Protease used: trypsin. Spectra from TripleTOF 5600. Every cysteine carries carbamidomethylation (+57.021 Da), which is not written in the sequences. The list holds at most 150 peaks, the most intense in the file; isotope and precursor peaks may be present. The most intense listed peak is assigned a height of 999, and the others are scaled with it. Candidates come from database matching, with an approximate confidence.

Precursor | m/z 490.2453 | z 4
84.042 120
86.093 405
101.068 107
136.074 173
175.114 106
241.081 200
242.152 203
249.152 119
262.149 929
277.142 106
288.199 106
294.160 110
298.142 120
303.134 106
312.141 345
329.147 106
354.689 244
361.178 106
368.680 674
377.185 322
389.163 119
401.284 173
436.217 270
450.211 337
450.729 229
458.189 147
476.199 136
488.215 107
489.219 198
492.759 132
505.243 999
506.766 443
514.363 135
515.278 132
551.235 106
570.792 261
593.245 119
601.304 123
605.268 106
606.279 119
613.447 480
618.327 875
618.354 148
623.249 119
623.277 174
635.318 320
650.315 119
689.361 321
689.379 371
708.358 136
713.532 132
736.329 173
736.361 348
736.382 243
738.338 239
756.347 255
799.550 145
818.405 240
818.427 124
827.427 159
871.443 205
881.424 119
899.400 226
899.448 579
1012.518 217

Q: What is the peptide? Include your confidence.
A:
- HGGHSFIYLQEALQDSR, probability 99%

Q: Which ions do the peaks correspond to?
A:
136.074  imm(Y)
242.152  LQ internal
262.149  y2
303.134  b6-H2O^2+
312.141  b6^2+
329.147  QEA internal
361.178  a4
368.680  b7^2+
377.185  y3
389.163  b4
450.211  b8^2+
458.189  b5-H2O
476.199  b5
488.215  y4-NH3
505.243  y4
506.766  b9^2+
570.792  b10^2+
601.304  y5-NH3
605.268  b6-H2O
618.327  y5
623.277  b6
635.318  b11^2+
689.361  y6
708.358  a7
736.361  b7
818.405  y7
881.424  b8-H2O
899.400  b8
1012.518  b9

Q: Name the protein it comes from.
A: E3 ubiquitin-protein ligase TRIM71 (TRIM71, Q2Q1W2), residues 306 to 322.

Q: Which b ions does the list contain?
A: b4, b5, b6, b7, b8, b9, b10 and b11.

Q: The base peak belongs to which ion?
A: m/z 505.243 corresponds to y4, i.e. the last 4 residues (QDSR), charge 1+.